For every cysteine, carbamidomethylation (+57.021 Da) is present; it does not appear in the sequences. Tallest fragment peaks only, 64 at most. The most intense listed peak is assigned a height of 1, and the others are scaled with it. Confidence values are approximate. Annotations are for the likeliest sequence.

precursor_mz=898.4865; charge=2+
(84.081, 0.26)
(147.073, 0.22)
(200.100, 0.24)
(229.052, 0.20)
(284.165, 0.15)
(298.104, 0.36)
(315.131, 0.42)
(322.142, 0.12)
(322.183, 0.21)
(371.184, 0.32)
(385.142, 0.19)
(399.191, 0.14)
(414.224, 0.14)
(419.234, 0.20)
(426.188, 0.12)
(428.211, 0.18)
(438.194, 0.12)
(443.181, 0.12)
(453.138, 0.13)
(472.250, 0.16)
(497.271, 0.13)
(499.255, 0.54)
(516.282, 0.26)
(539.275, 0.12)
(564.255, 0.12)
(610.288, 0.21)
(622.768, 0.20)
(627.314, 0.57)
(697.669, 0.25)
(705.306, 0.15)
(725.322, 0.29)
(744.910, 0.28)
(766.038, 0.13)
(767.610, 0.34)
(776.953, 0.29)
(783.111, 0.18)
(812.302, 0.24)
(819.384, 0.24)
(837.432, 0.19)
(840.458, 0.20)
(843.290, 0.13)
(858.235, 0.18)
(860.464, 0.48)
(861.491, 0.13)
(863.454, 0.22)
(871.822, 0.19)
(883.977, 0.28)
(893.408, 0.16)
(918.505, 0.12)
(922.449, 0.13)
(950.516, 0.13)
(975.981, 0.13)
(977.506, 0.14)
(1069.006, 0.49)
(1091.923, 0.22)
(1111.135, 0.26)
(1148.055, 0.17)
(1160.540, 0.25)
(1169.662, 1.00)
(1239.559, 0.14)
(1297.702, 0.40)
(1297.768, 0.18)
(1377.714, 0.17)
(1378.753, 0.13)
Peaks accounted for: 322.183 -> y2; 419.234 -> y3; 860.464 -> y7; 1169.662 -> y10; 1297.702 -> y11; 200.100 -> b2; 315.131 -> b3; 428.211 -> b4; 499.255 -> b5; 627.314 -> b6; 837.432 -> b8; 1377.714 -> b13; 298.104 -> b3-NH3; 610.288 -> b6-NH3; 918.505 -> b9-H2O
Suggested sequence: AQDLAQPLVEAQIPFR
P(correct): 99%
Runners-up: none found
Elemental formula: C81H130N22O24
Calculated mass: 1794.9628 Da
Mass error: -2.4 ppm
Cleavages seen: 9 of 15
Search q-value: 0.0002
Source protein: UspA domain-containing protein (L484_022222, W9R8A6)
Neutral mass: 1794.958 Da

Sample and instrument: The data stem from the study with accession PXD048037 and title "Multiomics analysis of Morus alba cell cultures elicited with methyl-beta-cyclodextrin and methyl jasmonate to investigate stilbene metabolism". The sample was taken from Morus alba. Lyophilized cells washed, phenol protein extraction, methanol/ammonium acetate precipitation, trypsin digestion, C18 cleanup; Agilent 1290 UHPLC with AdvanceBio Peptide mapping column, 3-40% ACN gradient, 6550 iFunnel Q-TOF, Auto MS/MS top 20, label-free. Experimental condition: material: suspension culture cells; extract: total protein, phenol extraction, tryptic digest; time: 48 h. The proteins had been digested by trypsin. Instrument: 6550 iFunnel Q-TOF LC/MS (fragmentation by CID).